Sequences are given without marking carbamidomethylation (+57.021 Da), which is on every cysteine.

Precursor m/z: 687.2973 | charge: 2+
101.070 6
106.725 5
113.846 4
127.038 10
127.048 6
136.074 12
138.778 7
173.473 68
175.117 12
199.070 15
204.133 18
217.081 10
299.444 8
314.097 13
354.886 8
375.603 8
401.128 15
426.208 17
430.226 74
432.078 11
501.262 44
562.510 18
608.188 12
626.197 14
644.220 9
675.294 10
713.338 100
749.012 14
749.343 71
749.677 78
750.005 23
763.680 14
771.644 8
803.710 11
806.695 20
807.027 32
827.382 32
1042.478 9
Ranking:
* ESDSQNPDAPEGK | secure
Molecular formula: C54H84N16O26
Calculated monoisotopic mass: 1372.5743 Da
Mass error: +4.2 ppm
Protein: Coatomer subunit alpha (ROHU_036037, A0A498LPI1)
Residues: 357-369
Taxon: Labeo rohita
Residues the ladder does not order: E1-S2, S4-Q5, P7-D8, P10-E11, G12-K13
Peaks accounted for:
ion	m/z
y2 +GK	204.133
y4 +PE	430.226
y5 +A	501.262
y7 +PD	713.338
y8 +N	827.382
y10 +SQ	1042.478
b2 +ES	217.081
b2-H2O	199.070
b3-H2O	314.097
b4-H2O	401.128
Imm-Q	101.070

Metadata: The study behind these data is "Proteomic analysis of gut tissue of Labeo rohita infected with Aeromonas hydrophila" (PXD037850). The sample under study is from Labeo rohita. Experimental condition: material: intestine tissue; treatment: vehicle (PBS injection); time: 48 hours post infection. Digested with trypsin. Acquisition: HCD on Orbitrap Fusion.